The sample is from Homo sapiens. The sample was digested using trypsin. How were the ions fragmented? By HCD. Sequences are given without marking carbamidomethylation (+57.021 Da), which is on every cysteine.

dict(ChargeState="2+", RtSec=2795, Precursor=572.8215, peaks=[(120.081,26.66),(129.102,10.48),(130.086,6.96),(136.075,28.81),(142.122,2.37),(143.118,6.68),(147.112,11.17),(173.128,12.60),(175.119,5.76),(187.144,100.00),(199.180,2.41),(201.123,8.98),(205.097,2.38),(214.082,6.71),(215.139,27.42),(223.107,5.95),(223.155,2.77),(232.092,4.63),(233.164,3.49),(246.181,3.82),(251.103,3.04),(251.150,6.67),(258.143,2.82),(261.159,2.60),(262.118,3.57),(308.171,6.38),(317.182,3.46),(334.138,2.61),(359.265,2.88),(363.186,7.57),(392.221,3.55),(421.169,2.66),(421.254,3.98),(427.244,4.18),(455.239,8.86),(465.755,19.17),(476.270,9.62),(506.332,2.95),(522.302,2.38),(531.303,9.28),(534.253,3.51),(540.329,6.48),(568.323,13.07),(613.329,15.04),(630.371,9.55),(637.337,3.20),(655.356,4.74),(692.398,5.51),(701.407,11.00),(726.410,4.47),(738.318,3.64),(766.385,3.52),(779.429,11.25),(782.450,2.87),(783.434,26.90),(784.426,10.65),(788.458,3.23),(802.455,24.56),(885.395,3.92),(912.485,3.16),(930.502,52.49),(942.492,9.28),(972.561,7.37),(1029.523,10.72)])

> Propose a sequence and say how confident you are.
#1 TLFGLHLSQ[Deamidated]K	0.99

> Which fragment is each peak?
120.081 Imm-F, 129.102 y1-H2O, 130.086 y1-NH3, 147.112 y1, 173.128 LS-CO internal, 187.144 a2, 201.123 LS internal, 205.097 FG internal, 215.139 b2, 223.155 LH-CO internal, 233.164 LF-CO internal, 251.150 LH internal, 258.143 y2-H2O, 261.159 LF internal, 308.171 GLH internal, 363.186 y3, 392.221 y7²⁺, 421.254 GLHL internal, 455.239 FGLH internal, 465.755 y8²⁺, 476.270 y4, 522.302 y9²⁺, 613.329 y5, 726.410 y6, 782.450 b7, 783.434 y7, 912.485 y8-H2O, 930.502 y8

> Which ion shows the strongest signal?
Identity of m/z 187.144: a2 - the first 2 residues (TL), charge 1+, minus CO.

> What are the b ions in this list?
b2 and b7.

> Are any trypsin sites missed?
Zero missed sites.

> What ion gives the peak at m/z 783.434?
m/z 783.434 is y7: the last 7 residues (GLHLSQK), charge 1+.